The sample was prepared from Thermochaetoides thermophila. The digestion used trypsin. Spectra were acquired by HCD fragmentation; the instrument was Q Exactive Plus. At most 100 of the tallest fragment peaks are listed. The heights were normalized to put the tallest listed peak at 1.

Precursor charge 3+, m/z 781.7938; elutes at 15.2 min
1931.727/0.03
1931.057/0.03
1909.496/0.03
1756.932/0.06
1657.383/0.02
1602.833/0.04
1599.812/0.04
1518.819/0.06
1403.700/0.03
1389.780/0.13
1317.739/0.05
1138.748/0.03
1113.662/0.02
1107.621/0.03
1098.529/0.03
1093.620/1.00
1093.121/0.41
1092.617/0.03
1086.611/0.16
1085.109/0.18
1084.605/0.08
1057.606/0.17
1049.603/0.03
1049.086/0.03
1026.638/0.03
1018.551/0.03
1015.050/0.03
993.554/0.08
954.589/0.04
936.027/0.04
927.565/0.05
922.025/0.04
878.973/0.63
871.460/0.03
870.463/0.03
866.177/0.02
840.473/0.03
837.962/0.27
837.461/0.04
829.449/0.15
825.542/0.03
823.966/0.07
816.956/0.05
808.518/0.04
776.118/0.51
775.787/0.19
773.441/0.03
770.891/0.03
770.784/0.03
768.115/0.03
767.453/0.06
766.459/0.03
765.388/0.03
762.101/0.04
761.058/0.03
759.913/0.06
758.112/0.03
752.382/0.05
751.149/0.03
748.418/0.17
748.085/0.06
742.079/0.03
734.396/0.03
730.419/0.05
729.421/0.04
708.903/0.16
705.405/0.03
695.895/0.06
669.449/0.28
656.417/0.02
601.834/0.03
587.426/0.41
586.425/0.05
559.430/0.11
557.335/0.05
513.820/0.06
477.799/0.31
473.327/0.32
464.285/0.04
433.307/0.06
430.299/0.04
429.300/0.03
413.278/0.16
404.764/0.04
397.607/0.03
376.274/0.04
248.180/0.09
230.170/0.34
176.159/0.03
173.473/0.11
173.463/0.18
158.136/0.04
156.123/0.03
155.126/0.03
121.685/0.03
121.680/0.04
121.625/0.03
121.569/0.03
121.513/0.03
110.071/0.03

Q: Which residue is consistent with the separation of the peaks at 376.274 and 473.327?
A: Observed difference: 97.053. Matching residue: proline (P). Residue mass: 97.053.

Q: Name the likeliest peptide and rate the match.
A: (+229.16)-K(+229.16)PNEVSFEERPVPK(+229.16), 0.99

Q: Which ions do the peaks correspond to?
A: 230.170 (tag ion), 376.274 (y1), 404.764 (y5-NH3++), 413.278 (y5++), 464.285 (b4++), 473.327 (y2), 477.799 (y6++), 513.820 (b5++), 557.335 (b6++), 559.430 (a1), 587.426 (b1), 669.449 (y4), 708.903 (y10++), 759.913 (b9++), 775.787 (precursor-H2O+++), 776.118 (precursor-NH3+++), 808.518 (y5-NH3), 825.542 (y5), 829.449 (b10-NH3++), 837.962 (b10++), 870.463 (y13-NH3++), 878.973 (y13++), 927.565 (b4), 936.027 (b12++), 954.589 (y6), 1026.638 (b5), 1113.662 (b6), 1317.739 (y9), 1389.780 (b8), 1518.819 (b9), 1756.932 (y13)

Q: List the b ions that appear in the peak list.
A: b1, b4, b5, b6, b8, b9, b10 and b12.

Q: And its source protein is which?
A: L-arabinitol 4-dehydrogenase (CTHT_0073860, G0SHY8, Chaetomium thermophilum), residues 14 to 27.

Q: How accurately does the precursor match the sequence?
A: The calculated m/z equals 781.7928; accordingly, the error equals +1.2 ppm.